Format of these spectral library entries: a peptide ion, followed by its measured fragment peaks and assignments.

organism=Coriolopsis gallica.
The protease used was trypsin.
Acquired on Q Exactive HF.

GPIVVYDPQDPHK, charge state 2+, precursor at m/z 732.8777
110.071 : 2 [imm H],
126.055 : 2,
127.087 : 22 [a2],
129.102 : 2 [y1-H2O],
130.086 : 1 [y1-NH3],
136.075 : 2 [imm Y],
138.055 : 2,
140.143 : 1,
147.113 : 3 [y1],
149.609 : 1,
155.081 : 63 [b2],
166.061 : 3,
168.065 : 2,
171.149 : 6 [VV-CO internal],
175.119 : 1,
183.149 : 16 [PI-CO internal],
185.165 : 3 [IV-CO internal],
199.144 : 5 [VV internal],
204.086 : 2,
207.124 : 2 [PH-CO internal],
209.129 : 3,
211.144 : 8 [PI internal],
213.158 : 2 [IV internal],
226.120 : 2 [PQ internal],
228.171 : 2,
235.119 : 23 [PH internal],
240.170 : 28 [a3],
250.155 : 6 [b3-H2O],
253.129 : 5,
254.149 : 4,
266.160 : 4 [y2-H2O],
268.165 : 55 [b3],
284.172 : 8 [y2],
294.154 : 3,
310.211 : 5 [PIV internal],
322.213 : 12,
339.239 : 38 [a4],
341.146 : 8 [DPQ internal],
360.285 : 1,
361.184 : 2 [y6²⁺],
363.214 : 12 [y3-H2O],
367.233 : 28 [b4],
373.683 : 1,
378.161 : 1 [VYD internal],
381.224 : 69 [y3],
393.286 : 2,
421.278 : 5,
427.030 : 1,
431.235 : 2,
438.307 : 12 [a5],
456.173 : 2 [DPQD internal],
466.302 : 9 [b5],
477.237 : 2 [VVYD internal],
485.273 : 2,
496.254 : 5 [y4],
530.297 : 3,
547.260 : 2,
575.258 : 5 [PQDPH internal],
584.345 : 1,
593.266 : 4,
601.372 : 2,
619.236 : 1,
620.234 : 1,
624.313 : 2 [y5],
665.484 : 1,
686.319 : 1,
703.350 : 8 [y6-H2O],
718.303 : 2,
721.362 : 100 [y6],
818.376 : 2 [y7-H2O],
819.369 : 1 [y7-NH3],
836.392 : 14 [y7],
853.356 : 1,
871.358 : 1,
892.723 : 1,
952.406 : 1,
970.424 : 1,
999.452 : 32 [y8],
1080.511 : 1 [y9-H2O],
1081.522 : 1 [y9-H2O isotope],
1098.522 : 29 [y9],
1197.593 : 15 [y10],
1310.674 : 3 [y11]
How sure: 99%